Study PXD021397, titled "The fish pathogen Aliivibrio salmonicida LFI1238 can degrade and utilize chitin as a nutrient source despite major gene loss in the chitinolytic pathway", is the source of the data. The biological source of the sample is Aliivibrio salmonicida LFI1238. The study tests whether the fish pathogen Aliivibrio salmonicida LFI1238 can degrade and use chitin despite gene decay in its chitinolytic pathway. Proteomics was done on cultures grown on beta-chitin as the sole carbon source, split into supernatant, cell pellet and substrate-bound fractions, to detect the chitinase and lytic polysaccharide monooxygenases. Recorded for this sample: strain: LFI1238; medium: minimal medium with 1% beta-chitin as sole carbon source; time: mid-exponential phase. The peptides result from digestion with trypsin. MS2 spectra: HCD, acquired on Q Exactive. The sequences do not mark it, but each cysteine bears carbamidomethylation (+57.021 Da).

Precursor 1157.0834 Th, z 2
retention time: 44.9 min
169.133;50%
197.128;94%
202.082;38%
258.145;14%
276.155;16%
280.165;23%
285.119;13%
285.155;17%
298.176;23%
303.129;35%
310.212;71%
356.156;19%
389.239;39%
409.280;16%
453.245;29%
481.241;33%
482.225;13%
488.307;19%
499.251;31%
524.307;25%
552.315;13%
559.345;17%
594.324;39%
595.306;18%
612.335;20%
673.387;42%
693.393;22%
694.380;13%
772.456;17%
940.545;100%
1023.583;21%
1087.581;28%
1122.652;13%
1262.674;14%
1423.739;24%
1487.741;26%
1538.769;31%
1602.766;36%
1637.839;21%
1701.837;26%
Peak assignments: 276.155 is y2 +EK, 389.239 is y3 +L, 488.307 is y4 +V, 559.345 is y5 +A, 673.387 is y6 +N, 772.456 is y7 +V, 940.545 is y9 +PA, 1087.581 is y10 +M(+15.99), 1487.741 is y14, 1602.766 is y15 +D, 1701.837 is y16 +V, 202.082 is b2 +SN, 303.129 is b3 +T, 499.251 is b5 +PV, 612.335 is b6 +I, 258.145 is y2-H2O, 1023.583 is y10-CH4SO, 1122.652 is y11-CH4SO, 1423.739 is y14-CH4SO, 1538.769 is y15-CH4SO, 1637.839 is y16-CH4SO, 285.119 is b3-H2O, 481.241 is b5-H2O, 482.225 is b5-NH3, 594.324 is b6-H2O, 595.306 is b6-NH3, 693.393 is b7-H2O, 694.380 is b7-NH3, 169.133 is internal-PV-CO, 197.128 is internal-PV, 280.165 is internal-TPV-H2O, 285.155 is internal-AVN, 298.176 is internal-TPV, 310.212 is internal-PVI, 409.280 is internal-PVIV, 453.245 is internal-PAVNA, 524.307 is internal-PVIVD, 552.315 is internal-PAVNAV
Hits: {"SNTPVIVDGEDVM(+15.99)PAVNAVLEK": 0.99}
Modifications: oxidation on M13; Chemical formula: C99H165N25O36S; Error: -2.0 ppm; Species: Aliivibrio salmonicida